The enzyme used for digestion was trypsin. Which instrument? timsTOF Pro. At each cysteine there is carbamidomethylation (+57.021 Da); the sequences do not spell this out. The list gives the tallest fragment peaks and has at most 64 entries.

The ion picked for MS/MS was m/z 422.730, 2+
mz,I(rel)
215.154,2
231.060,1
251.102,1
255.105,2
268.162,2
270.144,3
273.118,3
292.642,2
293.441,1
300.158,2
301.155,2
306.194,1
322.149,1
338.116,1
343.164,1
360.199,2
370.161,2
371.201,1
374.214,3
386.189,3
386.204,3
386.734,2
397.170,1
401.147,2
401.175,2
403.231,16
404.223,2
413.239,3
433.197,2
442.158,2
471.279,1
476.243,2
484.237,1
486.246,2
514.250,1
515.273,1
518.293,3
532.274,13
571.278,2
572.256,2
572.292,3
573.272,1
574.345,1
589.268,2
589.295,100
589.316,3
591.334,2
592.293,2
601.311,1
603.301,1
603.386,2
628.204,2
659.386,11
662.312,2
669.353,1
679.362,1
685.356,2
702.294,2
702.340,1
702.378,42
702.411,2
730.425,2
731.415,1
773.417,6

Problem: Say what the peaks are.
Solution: y5+ (589.295), y6+ (702.378), y3+ (403.231), y4+ (532.274), y7+ (773.417), y2-NH3+ (273.118), int(LGEL) (413.239), y3-NH3+ (386.204), y6-NH3+ (685.356), int(LGE) (300.158)

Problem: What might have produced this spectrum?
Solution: AALGELDR 99%

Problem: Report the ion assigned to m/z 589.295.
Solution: The annotation at m/z 589.295 is y5+, which stands for the last 5 residues (GELDR), charge 1+.

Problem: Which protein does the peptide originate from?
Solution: Endoribonuclease L-PSP/chorismate mutase-like domain-containing protein (BruAb1_1171, Q57CX4), residues 81 to 88.

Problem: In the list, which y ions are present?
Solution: y3, y4, y5, y6 and y7.

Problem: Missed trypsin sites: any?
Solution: None present.